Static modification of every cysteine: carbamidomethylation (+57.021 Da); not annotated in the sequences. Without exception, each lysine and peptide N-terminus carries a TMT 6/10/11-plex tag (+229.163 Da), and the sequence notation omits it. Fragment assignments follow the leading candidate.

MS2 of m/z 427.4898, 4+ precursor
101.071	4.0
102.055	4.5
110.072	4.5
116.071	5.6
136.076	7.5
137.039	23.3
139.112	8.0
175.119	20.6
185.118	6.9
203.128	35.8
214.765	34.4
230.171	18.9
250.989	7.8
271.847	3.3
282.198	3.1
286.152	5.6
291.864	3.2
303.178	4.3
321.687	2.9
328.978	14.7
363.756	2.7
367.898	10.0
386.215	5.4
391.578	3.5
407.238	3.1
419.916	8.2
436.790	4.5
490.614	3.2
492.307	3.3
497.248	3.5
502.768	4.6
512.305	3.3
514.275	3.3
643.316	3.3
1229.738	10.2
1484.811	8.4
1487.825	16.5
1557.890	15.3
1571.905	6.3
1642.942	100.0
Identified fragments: 101.071 immonium Q; 102.055 immonium E; 175.119 y1; 230.171 intact tag; 286.152 y2-NH3; 303.178 y2; 363.756 b2-NH3++; 386.215 y3-CH4SO; 419.916 b6+++; 436.790 b3++; 492.307 b4-NH3++; 514.275 y4-CH4SO; 643.316 y5-CH4SO
ID: RKEQEQM[Oxidation]QR
Match confidence: very likely, 90%
Monoisotopic mass: 1705.9299 Da
Mass error: +0.1 ppm
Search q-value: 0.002
Protein: Neurabin-1 (PPP1R9A, Q9ULJ8)
Position in protein: 1071-1079
Taxon: Homo sapiens
Measured neutral mass: 1705.930 Da
Residues whose order the peaks leave open: R1-E3, Q4-Q6

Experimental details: This sample is of Homo sapiens origin. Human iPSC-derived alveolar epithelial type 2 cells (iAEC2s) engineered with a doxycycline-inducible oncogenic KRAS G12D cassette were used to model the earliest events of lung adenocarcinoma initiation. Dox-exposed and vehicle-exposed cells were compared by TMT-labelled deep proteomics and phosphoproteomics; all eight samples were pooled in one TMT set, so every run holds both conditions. Conditions of this sample: strain: iPSC line with NKX2-1 GFP and SFTPC tdTomato reporters; material: iPSC-derived alveolar epithelial type 2 cells; genotype: doxycycline-inducible KRAS G12D in AAVS1; extract: whole proteome; tmt mix: doxycycline vs vehicle. Proteolysis was carried out with trypsin. The instrument used was Q Exactive HF-X. Processing: isotope clusters collapsed and converted to charge 1; other peaks left as measured.